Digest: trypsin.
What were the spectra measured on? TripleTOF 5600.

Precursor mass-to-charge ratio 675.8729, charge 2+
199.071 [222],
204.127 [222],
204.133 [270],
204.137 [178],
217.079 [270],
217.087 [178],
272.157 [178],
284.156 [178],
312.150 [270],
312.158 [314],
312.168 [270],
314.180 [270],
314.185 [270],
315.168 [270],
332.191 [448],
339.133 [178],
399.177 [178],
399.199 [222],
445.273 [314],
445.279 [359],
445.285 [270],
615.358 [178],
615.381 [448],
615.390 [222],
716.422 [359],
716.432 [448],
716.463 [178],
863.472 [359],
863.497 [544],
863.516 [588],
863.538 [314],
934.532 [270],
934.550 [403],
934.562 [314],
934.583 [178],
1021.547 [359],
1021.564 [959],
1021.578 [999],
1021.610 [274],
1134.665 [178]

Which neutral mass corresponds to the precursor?
1349.731 Da. Working: subtract the proton mass 1.00728 from the m/z, then multiply by 2.

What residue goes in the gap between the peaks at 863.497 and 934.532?
Gap of 71.035 observed, consistent with residue mass 71.037 for alanine (A).

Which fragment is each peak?
| m/z | ion |
|---|---|
| 199.071 | b2-H2O |
| 204.133 | y2 |
| 217.079 | b2 |
| 272.157 | internal-ISA |
| 312.158 | b3-H2O |
| 314.180 | y3-H2O |
| 315.168 | y3-NH3 |
| 332.191 | y3 |
| 445.279 | y4 |
| 615.381 | y6 |
| 716.432 | y7 |
| 863.497 | y8 |
| 934.532 | y9 |
| 1021.564 | y10 |

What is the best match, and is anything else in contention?
1. DTISAFTGILQGK, probability 99%

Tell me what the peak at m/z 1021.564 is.
The peak at m/z 1021.564 is y10: the last 10 residues (SAFTGILQGK), charge 1+.